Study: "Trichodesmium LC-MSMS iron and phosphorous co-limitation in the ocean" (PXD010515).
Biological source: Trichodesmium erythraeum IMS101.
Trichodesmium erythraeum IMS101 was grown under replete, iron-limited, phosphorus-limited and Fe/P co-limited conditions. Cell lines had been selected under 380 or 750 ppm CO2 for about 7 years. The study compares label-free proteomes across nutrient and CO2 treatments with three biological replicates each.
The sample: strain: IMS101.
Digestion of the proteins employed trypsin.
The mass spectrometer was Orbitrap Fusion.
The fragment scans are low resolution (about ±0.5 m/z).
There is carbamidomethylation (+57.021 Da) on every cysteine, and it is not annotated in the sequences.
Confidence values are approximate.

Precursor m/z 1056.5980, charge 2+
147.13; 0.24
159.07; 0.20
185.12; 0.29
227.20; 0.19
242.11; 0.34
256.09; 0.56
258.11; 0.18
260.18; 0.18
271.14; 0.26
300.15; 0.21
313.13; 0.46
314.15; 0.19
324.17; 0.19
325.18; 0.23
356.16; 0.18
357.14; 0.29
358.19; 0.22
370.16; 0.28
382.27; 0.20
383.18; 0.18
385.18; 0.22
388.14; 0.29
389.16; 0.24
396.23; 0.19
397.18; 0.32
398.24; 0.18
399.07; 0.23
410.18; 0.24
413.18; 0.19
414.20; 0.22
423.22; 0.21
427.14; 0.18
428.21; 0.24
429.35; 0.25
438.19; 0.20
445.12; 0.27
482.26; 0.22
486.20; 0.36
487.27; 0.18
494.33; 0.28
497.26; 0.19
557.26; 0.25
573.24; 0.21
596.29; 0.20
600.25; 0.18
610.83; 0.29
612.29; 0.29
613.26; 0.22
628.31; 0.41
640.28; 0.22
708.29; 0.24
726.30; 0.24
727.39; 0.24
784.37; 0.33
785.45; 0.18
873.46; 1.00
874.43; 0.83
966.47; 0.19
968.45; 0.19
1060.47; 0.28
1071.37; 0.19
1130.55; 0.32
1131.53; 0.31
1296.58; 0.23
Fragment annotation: 147.13: y1 | 159.07: immonium W | 185.12: b2 | 256.09: b3 | 300.15: y3-NH3 | 370.16: y4-H2O | 388.14: y4 | 497.26: b6 | 612.29: b7 | 784.37: a9 | 873.46: y8 | 1130.55: y10
Potential peptides:
- AIALGADLSGLAWPFLQAAVK - 0.90
PTMs: none
Calculated mass: 2111.1779 Da
Explained intensity: 25%
Protein match: Isopentenyl-diphosphate delta-isomerase (fni, Q115F6)
Residues: 284-304